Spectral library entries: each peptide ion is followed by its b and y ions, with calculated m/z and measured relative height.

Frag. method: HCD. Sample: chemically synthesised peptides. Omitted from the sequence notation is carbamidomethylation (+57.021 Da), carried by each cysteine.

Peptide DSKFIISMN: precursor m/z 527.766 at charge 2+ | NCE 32
- 133.061 <100> y1
- 203.066 <3> b2
- 264.101 <26> y2
- 331.161 <7> b3
- 351.133 <9> y3
- 396.219 <2> b7^2
- 464.217 <5> y4
- 478.230 <20> b4
- 591.314 <32> b5
- 704.398 <14> b6
- 791.430 <14> b7
- 852.465 <2> y7
- 922.470 <3> b8

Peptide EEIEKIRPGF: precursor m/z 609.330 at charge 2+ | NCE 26
- 166.086 <1> y1
- 259.092 <65> b2
- 320.160 <45> y3
- 359.224 <5> y6^2
- 372.177 <21> b3
- 423.745 <10> y7^2
- 449.753 <4> b7^2
- 476.262 <57> y4
- 480.287 <100> y8^2
- 501.219 <18> b4
- 526.790 <11> b9^2
- 544.809 <38> y9^2
- 589.346 <80> y5
- 629.314 <8> b5
- 717.441 <62> y6
- 742.398 <20> b6
- 846.483 <85> y7
- 898.499 <35> b7
- 959.567 <35> y8

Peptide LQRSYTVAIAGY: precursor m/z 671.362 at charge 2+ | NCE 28
- 182.081 <87> y1
- 239.103 <81> y2
- 242.150 <11> b2
- 310.140 <61> y3
- 375.201 <3> b6^2
- 398.251 <4> b3
- 423.224 <12> y4
- 424.735 <21> b7^2
- 460.253 <94> b8^2
- 485.283 <2> b4
- 494.261 <8> y5
- 516.795 <28> b9^2
- 552.314 <10> b10^2
- 580.825 <4> b11^2
- 593.329 <1> y6
- 648.346 <4> b5
- 694.377 <1> y7
- 749.394 <7> b6
- 848.462 <25> b7
- 919.500 <100> b8
- 1032.584 <66> b9
- 1100.573 <1> y10
- 1103.621 <24> b10
- 1160.642 <13> b11